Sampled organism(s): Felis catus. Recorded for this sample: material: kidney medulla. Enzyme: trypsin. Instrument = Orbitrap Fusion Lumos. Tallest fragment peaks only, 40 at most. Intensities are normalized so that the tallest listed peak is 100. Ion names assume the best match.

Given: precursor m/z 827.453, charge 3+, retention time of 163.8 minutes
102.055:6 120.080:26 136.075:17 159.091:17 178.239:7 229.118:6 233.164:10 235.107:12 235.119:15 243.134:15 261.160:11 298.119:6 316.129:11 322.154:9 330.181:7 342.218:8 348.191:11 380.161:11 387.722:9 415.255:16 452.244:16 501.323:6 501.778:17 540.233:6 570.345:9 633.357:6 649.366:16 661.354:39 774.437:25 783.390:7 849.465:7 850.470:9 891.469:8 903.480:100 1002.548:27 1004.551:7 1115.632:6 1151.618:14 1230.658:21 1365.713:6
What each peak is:
- 415.26: y4
- 649.37: y6 +PH
- 891.47: y8 +NQ
- 1004.55: y9 +L
- 1151.62: y10 +F
- 1365.71: y12 +DV
- 501.32: b3 +[TMT6plex]-IAS
- 661.35: b4 +C[Carbamidomethyl]
- 774.44: b5 +L
- 903.48: b6 +E
- 1002.55: b7 +V
- 1115.63: b8 +L
- 1230.66: b9 +D
- 633.36: a4
- 229.12: internal-EV
- 233.16: internal-FL-CO
- 235.12: internal-PH
- 243.13: internal-LE
- 261.16: internal-FL
- 102.06: E immonium
- 120.08: F immonium
Candidate peptides:
1) [TMT6plex]-IASC[Carbamidomethyl]LEVLDVFLNQPHPVLS - 99%
PTMs: a TMT 6/10/11-plex tag on the N-terminus and carbamidomethylation on C4 | Matched intensity: 66% | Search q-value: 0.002 | Taxon: Felis catus | Measured neutral mass: 2479.337 Da